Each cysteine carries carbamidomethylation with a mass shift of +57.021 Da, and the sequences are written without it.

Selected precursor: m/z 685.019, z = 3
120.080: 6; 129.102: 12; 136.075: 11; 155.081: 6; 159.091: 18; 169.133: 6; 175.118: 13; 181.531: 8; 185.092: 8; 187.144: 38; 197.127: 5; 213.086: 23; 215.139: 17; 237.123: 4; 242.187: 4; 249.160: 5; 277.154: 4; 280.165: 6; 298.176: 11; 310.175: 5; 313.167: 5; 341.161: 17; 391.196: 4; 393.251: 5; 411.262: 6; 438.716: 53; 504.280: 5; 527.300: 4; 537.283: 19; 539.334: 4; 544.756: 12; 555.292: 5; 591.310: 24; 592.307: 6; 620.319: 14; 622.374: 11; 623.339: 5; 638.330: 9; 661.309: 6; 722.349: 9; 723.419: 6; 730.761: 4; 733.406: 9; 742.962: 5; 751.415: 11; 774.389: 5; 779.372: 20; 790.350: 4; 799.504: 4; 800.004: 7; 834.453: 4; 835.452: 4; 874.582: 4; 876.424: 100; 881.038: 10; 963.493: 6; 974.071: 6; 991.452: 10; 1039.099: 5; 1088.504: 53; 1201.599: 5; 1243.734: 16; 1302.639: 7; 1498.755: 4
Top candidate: TLPGWPVTLPDPGMSLTDR
Assignment confidence: confident
Other candidates: none
Modifications: none
Calculated monoisotopic mass: 2052.0350 Da
Bond coverage: 13 of 18
Fragment annotation:
m/z 175.118: y1 +R
m/z 391.196: y3 +TD
m/z 504.280: y4 +L
m/z 591.310: y5 +S
m/z 722.349: y6 +M
m/z 779.372: y7 +G
m/z 876.424: y8 +P
m/z 438.716: y8²⁺
m/z 991.452: y9 +D
m/z 1088.504: y10 +P
m/z 544.756: y10²⁺
m/z 1201.599: y11 +L
m/z 1302.639: y12 +T
m/z 1498.755: y14 +PV
m/z 215.139: b2 +TL
m/z 555.292: b5 +PGW
m/z 751.415: b7 +PV
m/z 197.127: b2-H2O
m/z 537.283: b5-H2O
m/z 733.406: b7-H2O
m/z 834.453: b8-H2O
m/z 187.144: a2
m/z 527.300: a5
m/z 723.419: a7
m/z 155.081: PG internal
m/z 185.092: PD-CO internal
m/z 213.086: PD internal
m/z 280.165: PVT-H2O internal
m/z 298.176: PVT internal
m/z 341.161: PGW internal
m/z 411.262: PVTL internal
m/z 623.339: PVTLPD internal
m/z 638.330: PGWPVT internal
m/z 159.091: imm(W)
m/z 835.452: b8-H2O M+1

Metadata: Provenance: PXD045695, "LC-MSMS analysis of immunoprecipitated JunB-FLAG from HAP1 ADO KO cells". Taxonomy: Homo sapiens. Experimental condition: strain: HAP1; material: cells; genotype: ADO knockout, transfected with JUNB-FLAG plasmid; health: chronic myelogenous leukemia derived cell line; treatment: non-targeting control siRNA; dose: 25 nM siRNA; medium: IMDM; extract: JUNB-FLAG immunoprecipitation (Flag-Trap), Arg-C digest. Tandem mass spectra were obtained on Orbitrap Eclipse by means of HCD fragmentation.